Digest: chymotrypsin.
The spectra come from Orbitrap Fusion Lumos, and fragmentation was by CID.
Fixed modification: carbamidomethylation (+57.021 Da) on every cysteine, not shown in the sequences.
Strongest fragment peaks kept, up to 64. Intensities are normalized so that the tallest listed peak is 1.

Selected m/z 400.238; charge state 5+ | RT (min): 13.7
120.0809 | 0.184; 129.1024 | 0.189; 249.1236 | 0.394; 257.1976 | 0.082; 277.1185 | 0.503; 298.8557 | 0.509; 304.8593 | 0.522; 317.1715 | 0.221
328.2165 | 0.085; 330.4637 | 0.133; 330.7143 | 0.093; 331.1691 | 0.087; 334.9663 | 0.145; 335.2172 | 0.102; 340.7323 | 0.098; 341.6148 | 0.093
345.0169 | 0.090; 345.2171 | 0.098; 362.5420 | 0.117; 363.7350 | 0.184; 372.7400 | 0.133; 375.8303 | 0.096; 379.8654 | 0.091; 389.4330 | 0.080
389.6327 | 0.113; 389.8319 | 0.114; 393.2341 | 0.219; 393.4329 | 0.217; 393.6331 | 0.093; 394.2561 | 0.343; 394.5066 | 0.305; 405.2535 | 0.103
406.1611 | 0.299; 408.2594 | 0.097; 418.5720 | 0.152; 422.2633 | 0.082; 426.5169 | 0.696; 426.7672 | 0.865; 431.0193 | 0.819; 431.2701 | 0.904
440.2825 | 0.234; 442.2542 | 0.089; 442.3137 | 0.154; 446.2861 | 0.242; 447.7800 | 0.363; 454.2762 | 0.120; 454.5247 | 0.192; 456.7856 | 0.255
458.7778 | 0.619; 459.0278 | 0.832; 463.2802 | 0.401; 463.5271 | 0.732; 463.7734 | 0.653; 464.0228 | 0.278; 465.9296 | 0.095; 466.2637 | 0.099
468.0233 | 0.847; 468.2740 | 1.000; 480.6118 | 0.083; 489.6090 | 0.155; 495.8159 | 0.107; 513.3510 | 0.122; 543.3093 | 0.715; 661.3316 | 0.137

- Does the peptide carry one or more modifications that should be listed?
  Negative.

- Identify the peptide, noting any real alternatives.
  FEERVPKAKPAAAAAGKKK
ID confidence: very high
Other contenders: none in contention

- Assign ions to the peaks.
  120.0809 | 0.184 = F immonium; 129.1024 | 0.189 = y1-H2O; 249.1236 | 0.394 = a2; 257.1976 | 0.082 = y2-H2O; 277.1185 | 0.503 = b2; 298.8557 | 0.509 = unknown; 304.8593 | 0.522 = y10³⁺; 317.1715 | 0.221 = unknown
328.2165 | 0.085 = unknown; 330.4637 | 0.133 = unknown; 330.7143 | 0.093 = unknown; 331.1691 | 0.087 = b5²⁺; 334.9663 | 0.145 = unknown; 335.2172 | 0.102 = unknown; 340.7323 | 0.098 = unknown; 341.6148 | 0.093 = unknown
345.0169 | 0.090 = y17⁵⁺; 345.2171 | 0.098 = y17⁵⁺ isotope; 362.5420 | 0.117 = b9³⁺; 363.7350 | 0.184 = unknown; 372.7400 | 0.133 = y8²⁺; 375.8303 | 0.096 = unknown; 379.8654 | 0.091 = unknown; 389.4330 | 0.080 = unknown
389.6327 | 0.113 = unknown; 389.8319 | 0.114 = unknown; 393.2341 | 0.219 = unknown; 393.4329 | 0.217 = unknown; 393.6331 | 0.093 = unknown; 394.2561 | 0.343 = unknown; 394.5066 | 0.305 = unknown; 405.2535 | 0.103 = unknown
406.1611 | 0.299 = b3; 408.2594 | 0.097 = y9²⁺; 418.5720 | 0.152 = b11³⁺; 422.2633 | 0.082 = unknown; 426.5169 | 0.696 = unknown; 426.7672 | 0.865 = unknown; 431.0193 | 0.819 = unknown; 431.2701 | 0.904 = unknown
440.2825 | 0.234 = unknown; 442.2542 | 0.089 = b12³⁺; 442.3137 | 0.154 = y4-H2O; 446.2861 | 0.242 = y14³⁺; 447.7800 | 0.363 = unknown; 454.2762 | 0.120 = unknown; 454.5247 | 0.192 = unknown; 456.7856 | 0.255 = y10²⁺
458.7778 | 0.619 = unknown; 459.0278 | 0.832 = unknown; 463.2802 | 0.401 = unknown; 463.5271 | 0.732 = unknown; 463.7734 | 0.653 = unknown; 464.0228 | 0.278 = unknown; 465.9296 | 0.095 = b13³⁺; 466.2637 | 0.099 = b13³⁺ isotope
468.0233 | 0.847 = unknown; 468.2740 | 1.000 = unknown; 480.6118 | 0.083 = unknown; 489.6090 | 0.155 = b14³⁺; 495.8159 | 0.107 = unknown; 513.3510 | 0.122 = unknown; 543.3093 | 0.715 = b9²⁺; 661.3316 | 0.137 = b5